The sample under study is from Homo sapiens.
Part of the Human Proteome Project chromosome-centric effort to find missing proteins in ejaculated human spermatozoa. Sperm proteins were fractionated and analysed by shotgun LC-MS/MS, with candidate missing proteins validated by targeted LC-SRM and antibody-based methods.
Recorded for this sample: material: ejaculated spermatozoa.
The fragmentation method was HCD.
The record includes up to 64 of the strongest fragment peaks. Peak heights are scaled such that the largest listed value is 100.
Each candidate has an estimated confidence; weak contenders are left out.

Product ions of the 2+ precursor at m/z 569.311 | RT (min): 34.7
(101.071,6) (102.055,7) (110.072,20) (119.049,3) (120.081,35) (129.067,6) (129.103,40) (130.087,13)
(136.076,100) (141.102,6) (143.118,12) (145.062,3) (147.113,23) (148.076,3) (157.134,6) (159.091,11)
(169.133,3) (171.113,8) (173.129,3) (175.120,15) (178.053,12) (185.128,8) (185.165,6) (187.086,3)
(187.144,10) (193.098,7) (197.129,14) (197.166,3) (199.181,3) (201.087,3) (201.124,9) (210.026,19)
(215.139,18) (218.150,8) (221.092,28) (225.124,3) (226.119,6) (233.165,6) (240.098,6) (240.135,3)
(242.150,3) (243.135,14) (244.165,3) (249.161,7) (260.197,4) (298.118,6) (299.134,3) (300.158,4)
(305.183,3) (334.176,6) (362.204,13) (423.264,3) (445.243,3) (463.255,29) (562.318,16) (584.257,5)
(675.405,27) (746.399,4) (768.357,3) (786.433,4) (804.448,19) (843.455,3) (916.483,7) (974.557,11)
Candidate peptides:
1) YGLELVTGSAK - very high
PTMs: none
Chemical formula: C51H84N12O17
Calculated mass: 1136.6077 Da
Bond coverage: 10 of 10
Observed mass: 1136.607 Da
Ion assignments:
- 147.113: y1
- 218.150: y2
- 305.183: y3
- 362.204: y4
- 463.255: y5
- 562.318: y6
- 675.405: y7
- 804.448: y8
- 974.557: y10
- 221.092: b2
- 334.176: b3
- 129.103: y1-H2O
- 130.087: y1-NH3
- 201.124: y2-NH3
- 445.243: y5-H2O
- 786.433: y8-H2O
- 193.098: a2
- 143.118: internal GL-CO
- 145.062: internal GS
- 171.113: internal GL
- 215.139: internal LE-CO
- 225.124: internal LE-H2O
- 243.135: internal LE
- 300.158: internal GLE
- 102.055: immonium E
- 136.076: immonium Y